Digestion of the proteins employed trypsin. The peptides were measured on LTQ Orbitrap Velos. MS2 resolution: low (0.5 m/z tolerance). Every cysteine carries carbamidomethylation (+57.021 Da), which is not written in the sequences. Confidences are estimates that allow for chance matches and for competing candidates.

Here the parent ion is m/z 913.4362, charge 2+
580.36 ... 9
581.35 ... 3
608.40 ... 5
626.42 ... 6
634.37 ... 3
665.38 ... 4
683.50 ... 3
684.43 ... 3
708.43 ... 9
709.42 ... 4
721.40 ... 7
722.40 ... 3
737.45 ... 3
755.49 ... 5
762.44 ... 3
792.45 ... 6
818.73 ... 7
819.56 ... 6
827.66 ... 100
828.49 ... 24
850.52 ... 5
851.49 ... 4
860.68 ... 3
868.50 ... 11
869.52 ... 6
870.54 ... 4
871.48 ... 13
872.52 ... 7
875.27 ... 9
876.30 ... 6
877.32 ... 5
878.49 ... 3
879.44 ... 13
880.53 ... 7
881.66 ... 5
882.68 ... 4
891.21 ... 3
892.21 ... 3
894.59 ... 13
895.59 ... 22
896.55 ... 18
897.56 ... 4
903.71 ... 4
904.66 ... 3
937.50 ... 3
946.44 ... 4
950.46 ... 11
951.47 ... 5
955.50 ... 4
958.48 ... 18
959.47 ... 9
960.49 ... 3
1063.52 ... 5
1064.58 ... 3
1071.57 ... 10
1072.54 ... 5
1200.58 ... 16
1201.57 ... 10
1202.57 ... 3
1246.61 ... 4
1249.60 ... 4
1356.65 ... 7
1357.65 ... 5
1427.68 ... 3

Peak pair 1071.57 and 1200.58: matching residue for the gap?
The peaks are 129.01 apart, matching glutamate (E) with residue mass 129.04.

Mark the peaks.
{"580.36": "y4", "708.43": "y5", "871.48": "y6", "958.48": "y7", "1071.57": "y8", "1200.58": "y9", "1356.65": "y11", "1427.68": "y12", "827.66": "y14^2+", "626.42": "b7", "755.49": "b8", "868.50": "b9", "955.50": "b10", "1246.61": "b12", "608.40": "b7-H2O", "737.45": "b8-H2O", "850.52": "b9-H2O", "937.50": "b10-H2O", "581.35": "y4 13C", "709.42": "y5 13C", "869.52": "b9 13C", "872.52": "y6 13C", "959.47": "y7 13C", "1072.54": "y8 13C", "1201.57": "y9 13C", "1357.65": "y11 13C"}

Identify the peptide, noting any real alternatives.
TAPEAGVELSYQNYQR 99%

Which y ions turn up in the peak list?
y4, y5, y6, y7, y8, y9, y11, y12 and y14.

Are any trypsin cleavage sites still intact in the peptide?
None present.

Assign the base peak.
m/z 827.66 is due to y14^2+, that is, the last 14 residues (PEAGVELSYQNYQR), charge 2+.